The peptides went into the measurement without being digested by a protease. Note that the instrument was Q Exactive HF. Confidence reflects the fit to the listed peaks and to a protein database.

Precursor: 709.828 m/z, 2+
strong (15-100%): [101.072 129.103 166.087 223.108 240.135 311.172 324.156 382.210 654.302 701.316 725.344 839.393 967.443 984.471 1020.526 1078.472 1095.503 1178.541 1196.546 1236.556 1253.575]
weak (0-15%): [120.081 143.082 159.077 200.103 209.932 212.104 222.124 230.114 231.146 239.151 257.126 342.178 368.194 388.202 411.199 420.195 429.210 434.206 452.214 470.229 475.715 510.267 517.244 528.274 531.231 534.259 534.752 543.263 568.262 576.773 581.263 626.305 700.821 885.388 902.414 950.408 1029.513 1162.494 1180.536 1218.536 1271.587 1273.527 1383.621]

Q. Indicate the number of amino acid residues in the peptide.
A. Peptide length = 12 residues.

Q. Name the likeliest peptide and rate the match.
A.
1. KQMEHANQQTGF | 99%

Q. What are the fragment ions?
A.
- immonium Q, 101.072
- immonium F, 120.081
- int TG, 159.077
- y1, 166.087
- int QT-18, 212.104
- y2, 223.108
- int QT, 230.114
- b2-18, 239.151
- b2-17, 240.135
- int QQ, 257.126
- y3, 324.156
- b3, 388.202
- b7(2+), 420.195
- y4-18, 434.206
- y4, 452.214
- b8-17(2+), 475.715
- b4, 517.244
- a5, 626.305
- b5, 654.302
- parent-18(2+), 700.821
- parent-17(2+), 701.316
- b6, 725.344
- b7, 839.393
- y8-17, 885.388
- y8, 902.414
- b8-17, 950.408
- b8, 967.443
- b9-17, 1078.472
- b9, 1095.503
- y10, 1162.494
- b10-18, 1178.541
- b10, 1196.546
- b11-17, 1236.556
- b11, 1253.575
- y11-17, 1273.527

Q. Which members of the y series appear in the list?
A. y1, y2, y3, y4, y8 and y10.